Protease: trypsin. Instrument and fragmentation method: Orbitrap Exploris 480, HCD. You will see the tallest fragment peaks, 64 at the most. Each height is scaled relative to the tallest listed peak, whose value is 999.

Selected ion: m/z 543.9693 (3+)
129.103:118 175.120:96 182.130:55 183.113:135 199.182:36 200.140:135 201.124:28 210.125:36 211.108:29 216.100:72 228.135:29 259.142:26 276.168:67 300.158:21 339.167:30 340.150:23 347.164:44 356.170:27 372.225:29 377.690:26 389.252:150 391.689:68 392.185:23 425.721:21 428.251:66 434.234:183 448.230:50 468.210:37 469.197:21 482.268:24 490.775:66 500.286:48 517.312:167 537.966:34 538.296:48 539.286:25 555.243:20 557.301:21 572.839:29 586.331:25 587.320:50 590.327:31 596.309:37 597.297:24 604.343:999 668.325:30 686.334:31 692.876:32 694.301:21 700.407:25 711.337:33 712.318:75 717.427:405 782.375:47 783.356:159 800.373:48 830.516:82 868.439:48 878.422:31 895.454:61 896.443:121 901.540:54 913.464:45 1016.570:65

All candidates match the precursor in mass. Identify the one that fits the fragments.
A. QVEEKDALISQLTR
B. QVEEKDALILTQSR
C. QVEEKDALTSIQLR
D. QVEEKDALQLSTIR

A

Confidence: confident
Fragment assignments:
604.343  y5
717.427  y6
517.312  y4
783.356  b7-NH3
389.252  y3
183.113  internal IS-H2O
200.140  a2
896.443  b8-NH3
175.120  y1
830.516  y7
712.318  b6-NH3
216.100  internal SQ
391.689  b7-H2O(2+)
276.168  y2
428.251  internal KDAL
1016.570  y9
895.454  b8-H2O
901.540  y8
448.230  b8-H2O(2+)
587.320  y5-NH3
538.296  precursor-NH3(3+)
800.373  b7
500.286  y4-NH3
782.375  b7-H2O
913.464  b8
596.309  b5-H2O
468.210  b4-H2O
210.125  b2-H2O
537.966  precursor-H2O(3+)
711.337  b6-H2O
692.876  y12-H2O(2+)
339.167  b3-H2O
211.108  b2-NH3
228.135  b2
372.225  y3-NH3
572.839  y10(2+)
201.124  internal IS
356.170  b6-H2O(2+)
259.142  y2-NH3
586.331  y5-H2O
700.407  y6-NH3
597.297  b5-NH3
392.185  b7-NH3(2+)
340.150  b3-NH3
300.158  internal DAL
557.301  b10(2+)
469.197  b4-NH3